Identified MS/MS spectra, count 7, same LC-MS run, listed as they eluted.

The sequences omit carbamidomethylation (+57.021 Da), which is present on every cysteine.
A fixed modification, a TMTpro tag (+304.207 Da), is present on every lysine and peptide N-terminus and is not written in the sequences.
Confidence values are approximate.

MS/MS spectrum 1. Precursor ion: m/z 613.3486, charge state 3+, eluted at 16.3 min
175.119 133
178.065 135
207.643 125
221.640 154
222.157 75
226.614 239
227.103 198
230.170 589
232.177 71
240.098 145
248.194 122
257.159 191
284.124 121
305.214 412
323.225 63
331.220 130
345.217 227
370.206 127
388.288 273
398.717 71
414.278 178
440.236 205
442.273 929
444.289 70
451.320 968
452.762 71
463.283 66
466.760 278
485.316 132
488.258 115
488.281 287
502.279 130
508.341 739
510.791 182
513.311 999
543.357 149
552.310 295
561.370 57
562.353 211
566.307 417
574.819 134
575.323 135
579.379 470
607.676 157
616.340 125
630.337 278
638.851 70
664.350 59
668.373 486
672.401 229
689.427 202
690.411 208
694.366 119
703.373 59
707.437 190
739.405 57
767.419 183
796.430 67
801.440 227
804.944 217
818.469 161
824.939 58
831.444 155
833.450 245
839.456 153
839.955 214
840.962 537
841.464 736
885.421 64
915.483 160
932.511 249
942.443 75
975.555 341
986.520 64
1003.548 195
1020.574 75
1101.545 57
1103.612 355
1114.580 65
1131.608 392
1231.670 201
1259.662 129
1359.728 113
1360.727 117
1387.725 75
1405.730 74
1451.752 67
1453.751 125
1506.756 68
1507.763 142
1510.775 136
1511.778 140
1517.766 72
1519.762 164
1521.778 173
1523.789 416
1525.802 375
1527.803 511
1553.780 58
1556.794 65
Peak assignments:
y1: 451.32
y2: 579.38
y3: 707.44
y6: 1020.57
y6^2: 510.79
b3: 689.43
b3^2: 345.22
b4: 818.47
b5: 932.51
b5^2: 466.76
b6: 1003.55
b6^2: 502.28
b7: 1131.61
b7^2: 566.31
b8: 1259.66
b8^2: 630.34
b9: 1387.73
b9^2: 694.37
y2-H2O: 561.37
y2-NH3: 562.35
y3-NH3: 690.41
y9-H2O: 1359.73
b2-NH3: 543.36
b3-NH3: 672.40
b4-NH3: 801.44
b5-NH3: 915.48
b6-NH3: 986.52
b7-NH3: 1114.58
a6: 975.56
a7: 1103.61
a8: 1231.67
parent-NH3^3: 607.68
cleaved tag: 305.21
y9-H2O+i: 1360.73
Match: RVEENAQQQK (very strong, 99%)

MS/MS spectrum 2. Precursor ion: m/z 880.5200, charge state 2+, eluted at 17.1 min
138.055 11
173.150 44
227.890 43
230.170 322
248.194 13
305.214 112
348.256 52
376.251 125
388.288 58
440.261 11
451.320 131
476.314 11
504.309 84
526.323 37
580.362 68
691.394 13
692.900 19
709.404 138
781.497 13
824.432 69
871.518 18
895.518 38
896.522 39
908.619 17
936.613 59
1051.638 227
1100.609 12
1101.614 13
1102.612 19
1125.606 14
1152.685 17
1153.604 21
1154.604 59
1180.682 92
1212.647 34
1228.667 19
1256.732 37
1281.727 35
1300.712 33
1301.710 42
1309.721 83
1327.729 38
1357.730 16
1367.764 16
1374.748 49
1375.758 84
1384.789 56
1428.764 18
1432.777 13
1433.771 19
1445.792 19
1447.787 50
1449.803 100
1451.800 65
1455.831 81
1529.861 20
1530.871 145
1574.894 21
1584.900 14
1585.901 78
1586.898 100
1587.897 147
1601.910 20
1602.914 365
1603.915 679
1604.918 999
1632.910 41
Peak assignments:
y1: 451.32
y2: 580.36
y3: 709.40
y4: 824.43
y5: 1256.73
y6: 1384.79
y6^2: 692.90
b1: 376.25
b2: 504.31
b3: 936.61
b4: 1051.64
b4^2: 526.32
b5: 1180.68
b6: 1309.72
y3-H2O: 691.39
y6-NH3: 1367.76
a1: 348.26
a2: 476.31
a3: 908.62
a5: 1152.69
a6: 1281.73
parent-H2O^2: 871.52
cleaved tag: 305.21
Match: AQKDEEK (very strong, 99%)

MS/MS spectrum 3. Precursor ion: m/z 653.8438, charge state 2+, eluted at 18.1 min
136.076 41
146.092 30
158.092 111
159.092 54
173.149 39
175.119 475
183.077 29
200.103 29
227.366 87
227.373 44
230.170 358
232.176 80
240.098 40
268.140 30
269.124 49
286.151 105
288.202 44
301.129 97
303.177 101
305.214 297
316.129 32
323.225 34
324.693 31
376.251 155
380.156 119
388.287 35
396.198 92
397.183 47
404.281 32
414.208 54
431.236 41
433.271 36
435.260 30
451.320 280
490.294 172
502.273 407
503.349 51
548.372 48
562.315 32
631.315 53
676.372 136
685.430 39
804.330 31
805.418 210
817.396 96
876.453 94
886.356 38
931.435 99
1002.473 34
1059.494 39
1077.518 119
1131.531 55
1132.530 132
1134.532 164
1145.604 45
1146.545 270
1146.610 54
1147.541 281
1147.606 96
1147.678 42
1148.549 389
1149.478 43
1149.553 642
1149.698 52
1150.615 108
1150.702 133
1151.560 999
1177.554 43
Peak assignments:
y1: 175.12
y2: 303.18
y3: 431.24
y4: 502.27
y5: 631.32
y6: 817.40
y7: 931.44
b1: 376.25
b2: 490.29
b3: 676.37
b4: 805.42
b5: 876.45
y1-NH3: 158.09
y2-NH3: 286.15
y3-NH3: 414.21
imm(W): 159.09
cleaved tag: 305.21
Match: ANWEAQQR (very strong, 99%)

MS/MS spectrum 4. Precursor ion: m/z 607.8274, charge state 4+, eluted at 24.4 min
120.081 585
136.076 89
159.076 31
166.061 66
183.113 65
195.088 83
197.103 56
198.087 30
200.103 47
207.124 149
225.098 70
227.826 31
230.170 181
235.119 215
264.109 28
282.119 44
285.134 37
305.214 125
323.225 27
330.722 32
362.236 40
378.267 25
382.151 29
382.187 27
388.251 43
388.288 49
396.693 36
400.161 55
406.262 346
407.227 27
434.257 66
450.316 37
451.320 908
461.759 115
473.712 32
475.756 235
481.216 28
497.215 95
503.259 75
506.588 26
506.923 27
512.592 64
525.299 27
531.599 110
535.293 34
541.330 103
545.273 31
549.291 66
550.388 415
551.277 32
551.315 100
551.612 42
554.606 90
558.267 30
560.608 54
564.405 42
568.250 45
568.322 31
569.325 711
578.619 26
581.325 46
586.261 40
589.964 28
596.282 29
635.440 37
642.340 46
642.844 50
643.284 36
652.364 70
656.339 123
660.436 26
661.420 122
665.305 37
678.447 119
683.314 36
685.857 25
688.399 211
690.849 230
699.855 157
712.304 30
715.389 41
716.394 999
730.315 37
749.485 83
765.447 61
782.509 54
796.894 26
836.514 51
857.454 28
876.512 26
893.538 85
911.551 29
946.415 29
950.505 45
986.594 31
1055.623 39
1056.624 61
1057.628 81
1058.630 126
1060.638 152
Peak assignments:
y1: 451.32
y2: 550.39
y3: 678.45
y4: 749.49
y5: 836.51
y6: 893.54
b1: 406.26
b2: 569.33
b3: 716.39
b5: 950.51
b5^2: 475.76
b6^2: 549.29
b8^2: 656.34
b9^2: 699.86
b10^3: 512.59
b11^2: 796.89
b11^3: 531.60
b12^3: 560.61
y3-H2O: 660.44
y3-NH3: 661.42
y6-NH3: 876.51
b2-H2O: 551.32
b9-H2O^2: 690.85
a1: 378.27
a2: 541.33
a3: 688.40
SA internal: 159.08
HG internal: 195.09
SH-CO internal: 197.10
AQ internal: 200.10
PH-CO internal: 207.12
SH internal: 225.10
PH internal: 235.12
SHG-H2O internal: 264.11
SHG internal: 282.12
HF internal: 285.13
FPH internal: 382.19
HFD internal: 400.16
PHFD internal: 497.22
PHFDV internal: 596.28
PHFDVS internal: 683.31
imm(F): 120.08
imm(Y): 136.08
cleaved tag: 305.21
Match: TYFPHFDVSHGSAQVK (very strong, 99%)

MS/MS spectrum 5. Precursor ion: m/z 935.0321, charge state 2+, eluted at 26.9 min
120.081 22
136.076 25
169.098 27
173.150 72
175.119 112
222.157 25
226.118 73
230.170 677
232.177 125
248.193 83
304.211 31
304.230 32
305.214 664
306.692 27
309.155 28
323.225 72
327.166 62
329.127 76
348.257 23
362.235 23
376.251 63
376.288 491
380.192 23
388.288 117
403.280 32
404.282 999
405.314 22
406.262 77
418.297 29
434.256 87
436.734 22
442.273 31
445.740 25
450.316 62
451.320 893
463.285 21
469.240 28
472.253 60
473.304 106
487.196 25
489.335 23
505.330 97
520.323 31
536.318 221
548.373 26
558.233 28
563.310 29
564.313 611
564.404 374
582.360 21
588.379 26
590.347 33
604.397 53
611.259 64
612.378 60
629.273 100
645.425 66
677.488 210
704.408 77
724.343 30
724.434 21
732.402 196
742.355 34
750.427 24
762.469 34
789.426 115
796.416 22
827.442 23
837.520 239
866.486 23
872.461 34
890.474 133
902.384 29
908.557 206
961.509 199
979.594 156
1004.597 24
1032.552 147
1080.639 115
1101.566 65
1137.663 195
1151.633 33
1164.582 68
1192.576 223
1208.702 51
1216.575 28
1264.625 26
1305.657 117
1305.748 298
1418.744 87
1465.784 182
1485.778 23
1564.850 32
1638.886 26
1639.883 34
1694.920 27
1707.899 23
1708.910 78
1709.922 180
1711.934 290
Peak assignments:
y1: 451.32
y2: 564.40
y3: 677.49
y4: 837.52
y5: 908.56
y6: 979.59
y7: 1080.64
y8: 1137.66
y9: 1208.70
y10: 1305.75
y11: 1465.78
b1: 404.28
b2: 564.31
b4: 732.40
b5: 789.43
b6: 890.47
b7: 961.51
b8: 1032.55
b9: 1192.58
b10: 1305.66
b11: 1418.74
b6-H2O: 872.46
a1: 376.29
a2: 536.32
a4: 704.41
a9: 1164.58
PA internal: 169.10
PAG internal: 226.12
PAGT internal: 327.17
CPA internal: 329.13
PAGTAA internal: 469.24
cleaved tag: 305.21
Match: VCPAGTAACLLK (very strong, 99%)

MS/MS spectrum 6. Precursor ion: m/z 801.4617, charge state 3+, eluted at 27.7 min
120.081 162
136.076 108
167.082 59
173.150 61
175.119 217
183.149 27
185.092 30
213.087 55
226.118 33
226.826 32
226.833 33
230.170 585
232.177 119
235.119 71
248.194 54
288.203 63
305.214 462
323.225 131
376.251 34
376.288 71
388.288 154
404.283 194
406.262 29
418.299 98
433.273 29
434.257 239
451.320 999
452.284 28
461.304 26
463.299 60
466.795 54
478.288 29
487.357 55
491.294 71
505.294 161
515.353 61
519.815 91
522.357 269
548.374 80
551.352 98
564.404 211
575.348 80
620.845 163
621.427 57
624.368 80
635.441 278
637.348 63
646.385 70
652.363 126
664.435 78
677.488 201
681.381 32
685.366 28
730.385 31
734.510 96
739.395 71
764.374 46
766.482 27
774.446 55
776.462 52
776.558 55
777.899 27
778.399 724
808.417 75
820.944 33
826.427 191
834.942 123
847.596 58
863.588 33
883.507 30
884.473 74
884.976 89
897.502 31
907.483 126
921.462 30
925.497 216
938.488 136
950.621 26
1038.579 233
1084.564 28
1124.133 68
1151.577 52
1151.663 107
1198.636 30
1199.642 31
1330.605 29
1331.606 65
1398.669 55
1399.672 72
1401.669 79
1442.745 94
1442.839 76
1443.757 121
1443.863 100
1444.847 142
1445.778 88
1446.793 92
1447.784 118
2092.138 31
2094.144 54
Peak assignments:
y1: 451.32
y2: 522.36
y3: 635.44
y4: 734.51
y5: 847.60
b1: 491.29
b3^2: 519.82
b5^2: 620.85
b6^2: 685.37
b8^2: 778.40
b9^2: 834.94
b10^2: 884.47
b9-NH3^2: 826.43
a1: 463.30
cleaved tag: 305.21
b10^2+i: 884.98
Match: WKDSDEADLVLAK (very strong, 99%)

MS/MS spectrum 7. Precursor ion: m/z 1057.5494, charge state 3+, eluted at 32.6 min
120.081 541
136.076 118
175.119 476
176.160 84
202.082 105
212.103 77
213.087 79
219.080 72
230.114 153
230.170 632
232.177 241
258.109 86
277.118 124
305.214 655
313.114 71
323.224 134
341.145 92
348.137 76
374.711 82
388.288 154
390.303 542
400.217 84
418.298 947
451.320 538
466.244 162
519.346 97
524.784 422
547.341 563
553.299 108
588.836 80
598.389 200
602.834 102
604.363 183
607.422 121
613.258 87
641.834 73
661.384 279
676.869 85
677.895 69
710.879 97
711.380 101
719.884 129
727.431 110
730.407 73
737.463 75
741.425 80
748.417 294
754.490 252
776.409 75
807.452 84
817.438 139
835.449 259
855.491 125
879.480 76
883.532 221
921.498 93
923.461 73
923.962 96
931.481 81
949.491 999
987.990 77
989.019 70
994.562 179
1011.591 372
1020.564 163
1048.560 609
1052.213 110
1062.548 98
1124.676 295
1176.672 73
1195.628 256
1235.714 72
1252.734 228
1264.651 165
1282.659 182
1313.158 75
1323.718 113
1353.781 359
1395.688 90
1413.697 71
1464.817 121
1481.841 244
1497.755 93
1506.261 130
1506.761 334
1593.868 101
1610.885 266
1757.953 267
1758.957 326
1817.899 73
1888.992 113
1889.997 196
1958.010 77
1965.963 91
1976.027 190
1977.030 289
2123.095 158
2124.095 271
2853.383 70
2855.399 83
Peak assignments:
y1: 451.32
y2: 598.39
y3: 727.43
y4: 855.49
b8^2: 553.30
b9^2: 602.83
b11^2: 719.88
b14^2: 923.46
b11-H2O^2: 710.88
imm(F): 120.08
cleaved tag: 305.21
b11-H2O^2+i: 711.38
b14^2+i: 923.96
Match: RIEGGSSNVFSMFEQTQIQEFK (strong, 90%)

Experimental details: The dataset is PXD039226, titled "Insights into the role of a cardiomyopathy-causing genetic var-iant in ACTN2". The sample originates from Mus musculus. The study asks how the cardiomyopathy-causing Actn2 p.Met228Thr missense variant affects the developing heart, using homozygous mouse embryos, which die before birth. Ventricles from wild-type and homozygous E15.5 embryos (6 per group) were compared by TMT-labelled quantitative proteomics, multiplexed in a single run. Recorded for this sample: strain: C57BL/6J; material: embryonic heart ventricle; time: embryonic day 15.5; multiplexed genotypes: wild type and homozygous Actn2 p.Met228Thr (6 each). The sample was digested using trypsin. Run on Q Exactive HF.